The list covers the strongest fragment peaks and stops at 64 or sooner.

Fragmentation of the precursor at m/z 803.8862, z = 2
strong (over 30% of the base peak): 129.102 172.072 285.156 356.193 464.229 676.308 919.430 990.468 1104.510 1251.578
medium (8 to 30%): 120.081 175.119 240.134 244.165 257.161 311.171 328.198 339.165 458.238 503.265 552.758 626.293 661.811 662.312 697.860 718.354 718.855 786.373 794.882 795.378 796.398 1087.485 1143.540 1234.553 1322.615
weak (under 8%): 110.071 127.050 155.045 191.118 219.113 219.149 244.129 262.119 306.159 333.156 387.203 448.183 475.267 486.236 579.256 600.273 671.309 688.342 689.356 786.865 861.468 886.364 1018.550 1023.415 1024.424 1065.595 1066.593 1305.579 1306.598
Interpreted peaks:
- Imm-F, 120.081
- b2-17, 155.045
- b2, 172.072
- y1, 175.119
- internal-AF-28, 191.118
- internal-AF, 219.113
- internal-DK, 244.129
- a3, 257.161
- internal-FN, 262.119
- b3, 285.156
- y2, 306.159
- a4, 328.198
- internal-AFN, 333.156
- b4-17, 339.165
- b4, 356.193
- internal-FNAD, 448.183
- y4, 464.229
- a5, 475.267
- b5-17, 486.236
- b5, 503.265
- y10(2+), 552.758
- y5, 579.256
- b6-17, 600.273
- y11(2+), 626.293
- y12(2+), 661.811
- y12(2+)+i, 662.312
- b7-17, 671.309
- y6, 676.308
- b7, 688.342
- y13(2+), 718.354
- y13(2+)+i, 718.855
- precursor-18(2+), 794.882
- precursor-17(2+), 795.378
- y8, 919.430
- y9, 990.468
- y10-17, 1087.485
- y10, 1104.510
- b11, 1143.540
- y11-17, 1234.553
- y11, 1251.578
- y12-17, 1305.579
- y12, 1322.615
Rank 1: GNLAFNADKPDGTMR (99%)
Modified residues: none; Calculated mass: 1605.7569 Da; Mass error: +0.6 ppm; Matched intensity: 81%; Observed mass: 1605.758 Da

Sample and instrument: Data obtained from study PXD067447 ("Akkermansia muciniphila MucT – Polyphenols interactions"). Material from Akkermansia muciniphila ATCC BAA-835 was analysed. Sample details: strain: MucT (ATCC BAA-835); material: cells; medium: basal medium; treatment: vehicle control; time: 21 h. Digestion: trypsin. Instrument: Orbitrap Exploris 480 (fragmentation by HCD).